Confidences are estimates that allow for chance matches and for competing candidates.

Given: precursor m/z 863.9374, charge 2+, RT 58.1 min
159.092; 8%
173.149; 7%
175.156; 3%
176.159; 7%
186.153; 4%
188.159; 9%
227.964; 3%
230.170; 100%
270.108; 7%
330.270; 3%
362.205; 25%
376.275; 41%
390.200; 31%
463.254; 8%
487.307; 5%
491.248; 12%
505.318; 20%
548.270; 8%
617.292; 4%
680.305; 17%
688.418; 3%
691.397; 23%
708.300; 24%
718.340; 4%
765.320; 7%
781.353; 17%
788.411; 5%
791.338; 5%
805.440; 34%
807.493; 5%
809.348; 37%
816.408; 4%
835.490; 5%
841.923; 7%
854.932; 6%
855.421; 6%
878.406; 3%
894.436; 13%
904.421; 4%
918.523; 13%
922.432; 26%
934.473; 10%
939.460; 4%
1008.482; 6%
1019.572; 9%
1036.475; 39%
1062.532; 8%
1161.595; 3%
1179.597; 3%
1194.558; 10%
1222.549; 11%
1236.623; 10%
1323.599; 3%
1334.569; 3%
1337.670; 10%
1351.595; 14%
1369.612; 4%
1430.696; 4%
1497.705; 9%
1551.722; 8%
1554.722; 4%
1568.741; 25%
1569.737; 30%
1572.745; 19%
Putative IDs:
1. [TMT6plex]-C[Carbamidomethyl]TGC[Carbamidomethyl]TINWEK[TMT6plex] (0.99)
Chemical formula: C68[13C]8H121N17[15N]2O22S2 | Mass error: +1.1 ppm | Explained intensity: 75% | Bonds covered: 9 of 9 | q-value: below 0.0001 | Protein: Nucleosome assembly protein NAP-1 (Nap1, Q24150) | Residues: 231-240 | Taxon: Drosophila melanogaster | Observed mass: 1725.860 Da | Stretches of unproven order: none
Explained peaks: 230.17 = tag ion, 376.28 = y1, 1036.48 = b7, 809.35 = b5, 805.44 = y4, 390.20 = b1, 922.43 = b6, 362.21 = a1, 708.30 = b4, 691.40 = y3, 505.32 = y2, 781.35 = a5, 680.31 = a4, 1351.60 = b9, 918.52 = y5, 894.44 = a6, 491.25 = b2, 1222.55 = b8, 1236.62 = y8, 1337.67 = y9, 1194.56 = a8, 1019.57 = y6, 548.27 = b3, 159.09 = imm(W), 463.25 = a2, 1008.48 = a7, 855.42 = p-NH3^2, 854.93 = p-H2O^2, 791.34 = b5-H2O, 788.41 = y4-NH3, 487.31 = y2-H2O, 904.42 = b6-H2O, 1179.60 = y7, 1161.60 = y7-H2O, 1323.60 = a9, 1334.57 = b9-NH3

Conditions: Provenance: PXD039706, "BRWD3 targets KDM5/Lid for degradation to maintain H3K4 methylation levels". The sample under study is from Drosophila melanogaster. Experimental condition: material: embryos; time: 18-24 h after egg laying; extract: anti-HA immunoprecipitation; mixed conditions: BRWD3-HA IP and Oregon-R control IP, 3 replicates each. enzyme=trypsin. Acquired on Orbitrap Fusion with HCD.